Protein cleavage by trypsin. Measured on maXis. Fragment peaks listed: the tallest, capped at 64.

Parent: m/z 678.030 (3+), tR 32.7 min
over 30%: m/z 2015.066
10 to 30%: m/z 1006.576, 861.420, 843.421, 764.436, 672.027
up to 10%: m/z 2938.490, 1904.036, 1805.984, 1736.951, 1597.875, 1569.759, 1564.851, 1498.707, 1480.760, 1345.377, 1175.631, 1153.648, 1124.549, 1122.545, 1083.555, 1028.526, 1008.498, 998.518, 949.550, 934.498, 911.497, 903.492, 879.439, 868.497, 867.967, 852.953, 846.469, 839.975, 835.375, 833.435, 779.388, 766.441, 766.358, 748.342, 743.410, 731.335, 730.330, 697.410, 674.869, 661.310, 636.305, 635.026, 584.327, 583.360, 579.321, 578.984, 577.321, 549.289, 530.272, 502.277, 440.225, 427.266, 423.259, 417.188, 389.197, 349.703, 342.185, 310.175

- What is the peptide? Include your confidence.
  1. EPAHLMSLFGGKPMIIYK: 99%

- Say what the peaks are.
  310.175 y2+, 423.259 y3+, 764.436 y6+, 949.550 y8+, 1006.576 y9+, 1153.648 y10+, 577.321 y10++, 1597.875 y14+, 867.967 y15++, 578.984 y15+++, 1805.984 y16+, 903.492 y16++, 766.358 b7+, 879.439 b8+, 440.225 b8++, 417.188 b4-H2O+, 530.272 b5-H2O+, 661.310 b6-H2O+, 748.342 b7-H2O+, 861.420 b8-H2O+, 1008.498 b9-H2O+, 1122.545 b11-H2O+, 852.953 b16-H2O++, 934.498 b17-H2O++, 672.027 p-H2O+++, 342.185 int. PMI, 579.321 y15+++ iso1